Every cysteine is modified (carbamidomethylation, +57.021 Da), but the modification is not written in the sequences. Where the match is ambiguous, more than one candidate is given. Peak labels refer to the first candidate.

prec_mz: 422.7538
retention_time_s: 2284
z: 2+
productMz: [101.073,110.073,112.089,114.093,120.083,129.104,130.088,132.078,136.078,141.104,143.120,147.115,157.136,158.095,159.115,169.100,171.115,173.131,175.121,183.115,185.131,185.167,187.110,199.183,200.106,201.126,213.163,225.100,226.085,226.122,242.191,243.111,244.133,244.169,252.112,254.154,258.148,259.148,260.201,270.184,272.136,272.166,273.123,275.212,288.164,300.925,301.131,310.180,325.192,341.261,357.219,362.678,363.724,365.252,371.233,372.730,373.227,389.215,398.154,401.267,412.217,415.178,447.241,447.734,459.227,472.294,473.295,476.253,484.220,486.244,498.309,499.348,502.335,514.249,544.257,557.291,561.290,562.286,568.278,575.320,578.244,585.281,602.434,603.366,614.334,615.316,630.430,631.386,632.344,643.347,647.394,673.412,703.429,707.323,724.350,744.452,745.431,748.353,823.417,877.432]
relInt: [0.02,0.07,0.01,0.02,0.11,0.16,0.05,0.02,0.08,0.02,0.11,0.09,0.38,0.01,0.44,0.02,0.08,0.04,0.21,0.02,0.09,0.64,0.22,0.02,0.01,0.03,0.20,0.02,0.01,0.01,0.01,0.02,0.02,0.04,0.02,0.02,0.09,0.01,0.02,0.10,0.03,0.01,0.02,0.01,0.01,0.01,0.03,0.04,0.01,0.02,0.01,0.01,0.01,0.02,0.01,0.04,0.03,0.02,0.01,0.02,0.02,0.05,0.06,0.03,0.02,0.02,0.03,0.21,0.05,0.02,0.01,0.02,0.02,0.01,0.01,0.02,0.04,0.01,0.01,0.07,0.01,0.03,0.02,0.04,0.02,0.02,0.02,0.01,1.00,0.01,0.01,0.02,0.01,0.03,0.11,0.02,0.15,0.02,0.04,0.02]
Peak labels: 175.121 [y1], 389.215 [y3], 476.253 [y4], 575.320 [y5], 288.164 [y5^2], 632.344 [y6], 745.431 [y7], 213.163 [b2], 270.184 [b3], 158.095 [y1-NH3], 272.136 [y2-H2O], 273.123 [y2-NH3], 459.227 [y4-NH3], 614.334 [y6-H2O], 615.316 [y6-NH3], 185.167 [a2], 242.191 [a3], 143.120 [int LG-CO], 159.115 [int VS-CO], 169.100 [int VS-H2O], 171.115 [int LG], 187.110 [int VS], 226.122 [int GVS-H2O], 244.133 [int GVS], 357.219 [int LGVS], 112.089 [imm. R-NH3]
Best hit: VLGVSVDR, firm
Mods: none; Elemental formula: C36H65N11O12; Precursor mass error: +13.8 ppm; Share of listed intensity explained: 58%; Backbone bonds with an ion: 6 of 7; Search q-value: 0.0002; Protein match: YceG family protein (RAK27_13150, A0AAW9JY96); Protein positions: 324-331; Taxon: Carnobacterium maltaromaticum; Precursor neutral mass: 843.493 Da
Apparently also in the isolation window: ALSVAVYNHYK (3+, m/z 422.23): 147.115 [y1], 185.131 [b2], 272.166 [b3], 310.180 [y2], 371.233 [b4], 447.241 [y3], 724.350 [y5], 823.417 [y6]

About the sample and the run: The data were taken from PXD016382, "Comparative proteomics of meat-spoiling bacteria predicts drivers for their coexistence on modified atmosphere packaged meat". The sample: material: bacterial cells; medium: meat simulation medium; time: exponential growth phase. The enzyme used for digestion was trypsin. The instrument was Q Exactive HF-X, and the fragmentation method was HCD.